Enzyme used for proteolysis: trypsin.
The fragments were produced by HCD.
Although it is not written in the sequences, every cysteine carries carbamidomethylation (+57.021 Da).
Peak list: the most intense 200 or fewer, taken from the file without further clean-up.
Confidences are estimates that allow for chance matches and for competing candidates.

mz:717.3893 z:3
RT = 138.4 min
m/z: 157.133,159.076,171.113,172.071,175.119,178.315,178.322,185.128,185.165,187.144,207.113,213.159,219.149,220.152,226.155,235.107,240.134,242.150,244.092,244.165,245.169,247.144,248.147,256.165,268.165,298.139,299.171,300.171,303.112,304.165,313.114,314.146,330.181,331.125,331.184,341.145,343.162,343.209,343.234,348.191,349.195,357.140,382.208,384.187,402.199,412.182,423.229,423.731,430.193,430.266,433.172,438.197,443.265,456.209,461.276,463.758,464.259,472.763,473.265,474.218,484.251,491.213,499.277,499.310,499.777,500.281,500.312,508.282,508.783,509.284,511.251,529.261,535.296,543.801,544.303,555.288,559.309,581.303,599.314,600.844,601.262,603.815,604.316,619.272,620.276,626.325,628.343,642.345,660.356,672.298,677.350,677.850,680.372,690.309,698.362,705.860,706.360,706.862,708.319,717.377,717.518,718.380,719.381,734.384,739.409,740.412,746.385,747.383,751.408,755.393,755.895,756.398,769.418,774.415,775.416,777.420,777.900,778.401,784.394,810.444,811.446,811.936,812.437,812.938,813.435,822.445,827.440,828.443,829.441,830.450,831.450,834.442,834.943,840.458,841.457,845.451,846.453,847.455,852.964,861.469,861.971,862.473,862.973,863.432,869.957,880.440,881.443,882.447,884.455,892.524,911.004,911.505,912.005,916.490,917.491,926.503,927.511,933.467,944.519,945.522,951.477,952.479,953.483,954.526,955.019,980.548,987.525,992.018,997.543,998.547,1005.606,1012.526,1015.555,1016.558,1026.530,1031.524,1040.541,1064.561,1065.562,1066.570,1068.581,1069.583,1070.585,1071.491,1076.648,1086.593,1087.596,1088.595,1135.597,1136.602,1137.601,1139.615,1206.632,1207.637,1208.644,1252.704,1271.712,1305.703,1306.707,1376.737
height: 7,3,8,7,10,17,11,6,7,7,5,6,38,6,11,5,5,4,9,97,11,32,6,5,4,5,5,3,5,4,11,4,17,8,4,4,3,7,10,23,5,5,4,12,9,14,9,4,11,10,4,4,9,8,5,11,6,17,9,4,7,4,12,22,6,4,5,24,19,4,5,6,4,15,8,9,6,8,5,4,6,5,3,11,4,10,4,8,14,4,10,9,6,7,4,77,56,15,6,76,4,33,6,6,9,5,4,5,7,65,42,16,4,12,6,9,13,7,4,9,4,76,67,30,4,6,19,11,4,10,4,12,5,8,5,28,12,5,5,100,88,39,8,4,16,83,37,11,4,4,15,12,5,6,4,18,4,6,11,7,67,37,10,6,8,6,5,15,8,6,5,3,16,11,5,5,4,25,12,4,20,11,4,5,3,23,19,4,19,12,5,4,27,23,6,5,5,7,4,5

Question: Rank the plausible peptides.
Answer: VFTIGGAQAVAALAYGTESVPK (0.99)

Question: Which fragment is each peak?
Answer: y2 244.165; y8 880.440; y9 951.477; a2 219.149; y8 13C 881.443; y9 13C 952.479; b2 247.144; b9 845.451; y12 1206.632; y10 1064.561; b12 1086.593; b3 348.191; y12 13C 1207.637; b12-H2O 1068.581; b12 13C 1087.596; y11 1135.597; b9-H2O 827.440; b10-H2O 926.503; b3-H2O 330.181; b11 1015.555; y6 660.356; y10 13C 1065.562; b9 13C 846.453; b8 774.415; y11 13C 1136.602; b10 944.519; y2-H2O 226.155; b12-H2O 13C 1069.583; y8 13C2 882.447; b9-H2O 13C 828.443; b11 13C 1016.558; y2 13C 245.169; y3 343.234; y9 13C2 953.483; y4 430.266; b4-H2O 443.265; internal IG 171.113; b11-H2O 997.543; y6-H2O 642.345; internal AL-CO 157.133; b10 13C 945.522; y13 1305.703; y5 559.309; y9-H2O 933.467; a2 13C 220.152; b8 13C 775.416; b2 13C 248.147; y12 13C2 1208.644; b11-H2O 13C 998.547; internal AL 185.128; internal AY-CO 207.113; b3 13C 349.195; b4 461.276; internal AY 235.107; b9 13C2 847.455; y14 1376.737; internal QAV 299.171; internal AAL 256.165; b14-H2O 1252.704; y11 13C2 1137.601; internal GGAQ 314.146; b10-H2O 13C 927.511; b12 13C2 1088.595; y13 13C 1306.707; y10 13C2 1066.570; b12-H2O 13C2 1070.585; internal AVA 242.150; b3-H2O 13C 331.184; b9-H2O 13C2 829.441; b7-H2O 628.343; internal GT 159.076

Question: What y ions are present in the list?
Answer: y2, y3, y4, y5, y6, y8, y9, y10, y11, y12, y13 and y14.

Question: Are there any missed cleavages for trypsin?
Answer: There are none.

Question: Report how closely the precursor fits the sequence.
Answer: The computed m/z is 717.3879; the error is therefore +1.9 ppm.

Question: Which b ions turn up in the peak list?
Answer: b2, b3, b4, b8, b9, b10, b11 and b12.